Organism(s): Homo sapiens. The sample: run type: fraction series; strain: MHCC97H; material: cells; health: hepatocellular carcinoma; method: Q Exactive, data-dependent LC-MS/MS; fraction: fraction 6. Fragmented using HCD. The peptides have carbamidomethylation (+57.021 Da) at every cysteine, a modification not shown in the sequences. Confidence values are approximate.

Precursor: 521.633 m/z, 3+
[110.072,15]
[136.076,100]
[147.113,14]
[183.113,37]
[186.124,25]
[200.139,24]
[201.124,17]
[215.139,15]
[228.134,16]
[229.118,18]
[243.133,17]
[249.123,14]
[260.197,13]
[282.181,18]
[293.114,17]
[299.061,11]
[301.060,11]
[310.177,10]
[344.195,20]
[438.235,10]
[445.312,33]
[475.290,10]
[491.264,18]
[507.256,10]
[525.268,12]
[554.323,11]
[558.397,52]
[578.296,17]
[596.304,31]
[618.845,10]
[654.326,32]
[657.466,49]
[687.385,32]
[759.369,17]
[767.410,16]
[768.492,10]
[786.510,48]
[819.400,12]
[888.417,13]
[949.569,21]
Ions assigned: y4 at 445.312 | y5 +I at 558.397 | y6 +V at 657.466 | y7 +E at 786.510 | y8 +Y at 949.569 | y8^2 at 475.290 | y10^2 +SA at 554.323 | y11^2 +E at 618.845 | b2 +QV at 228.134 | y2-H2O at 186.124 | y7-H2O at 768.492 | b3-NH3 at 310.177 | b4-H2O at 438.235 | b5-H2O at 525.268 | b6-H2O at 596.304 | b7-H2O at 759.369 | b8-H2O at 888.417 | a2 at 200.139 | int(VE-CO) at 201.124 | int(VE) at 229.118 | int(YE) at 293.114 | Y immonium at 136.076
Peptide matches:
1) QVVESAYEVIKLKG [secure]
Modified residues: none
Intensity explained: 63%
Species: Homo sapiens
Neutral mass: 1561.877 Da
Residues whose order the peaks leave open: Q1-V2, S5-A6, K11-G14